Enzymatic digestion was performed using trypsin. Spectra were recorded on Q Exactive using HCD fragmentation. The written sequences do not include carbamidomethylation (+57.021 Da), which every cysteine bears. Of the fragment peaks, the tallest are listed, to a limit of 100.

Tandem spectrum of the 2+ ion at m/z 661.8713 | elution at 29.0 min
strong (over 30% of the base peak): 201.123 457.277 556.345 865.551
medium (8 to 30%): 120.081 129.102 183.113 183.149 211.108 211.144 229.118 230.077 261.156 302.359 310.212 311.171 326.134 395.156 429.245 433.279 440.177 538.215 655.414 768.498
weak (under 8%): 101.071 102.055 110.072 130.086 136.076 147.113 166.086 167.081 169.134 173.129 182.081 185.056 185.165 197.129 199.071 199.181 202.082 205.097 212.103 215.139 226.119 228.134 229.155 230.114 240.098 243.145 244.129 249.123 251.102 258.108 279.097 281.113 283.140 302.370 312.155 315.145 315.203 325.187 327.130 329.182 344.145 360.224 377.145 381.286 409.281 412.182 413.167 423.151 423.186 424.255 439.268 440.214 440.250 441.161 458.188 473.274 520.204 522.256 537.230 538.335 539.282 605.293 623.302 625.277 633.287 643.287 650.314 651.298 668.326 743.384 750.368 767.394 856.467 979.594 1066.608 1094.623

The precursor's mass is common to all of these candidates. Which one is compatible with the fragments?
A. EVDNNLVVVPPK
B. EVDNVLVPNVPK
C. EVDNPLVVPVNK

Option C, EVDNPLVVPVNK.

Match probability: 99%
Peaks accounted for:
457.28 → y4
201.12 → a2
556.35 → y5
865.55 → y8
261.16 → y2
655.41 → y6
183.15 → int. PL-CO
230.08 → int. DN
211.11 → b2-H2O
433.28 → y8^2
229.12 → b2
440.18 → b4-H2O
768.50 → y7
538.22 → b5-NH3
326.13 → b3-H2O
129.10 → y1-H2O
311.17 → int. PVN
211.14 → int. PL
310.21 → int. PLV
1094.62 → y10
147.11 → y1
537.23 → b5-H2O
102.06 → a1
440.25 → y4-NH3
650.31 → b6-H2O
197.13 → int. VP
651.30 → b6-NH3
409.28 → int. PLVV
212.10 → int. NP
979.59 → y9
440.21 → int. DNPL
439.27 → y4-H2O
244.13 → y2-NH3
130.09 → y1-NH3
458.19 → b4
202.08 → int. DN-CO
344.15 → b3
360.22 → y3
441.16 → b4-NH3
325.19 → int. NPL
750.37 → b7-NH3
767.39 → b7
424.26 → int. NPLV
243.15 → y2-H2O
169.13 → int. VP-CO
327.13 → int. DNP
668.33 → b6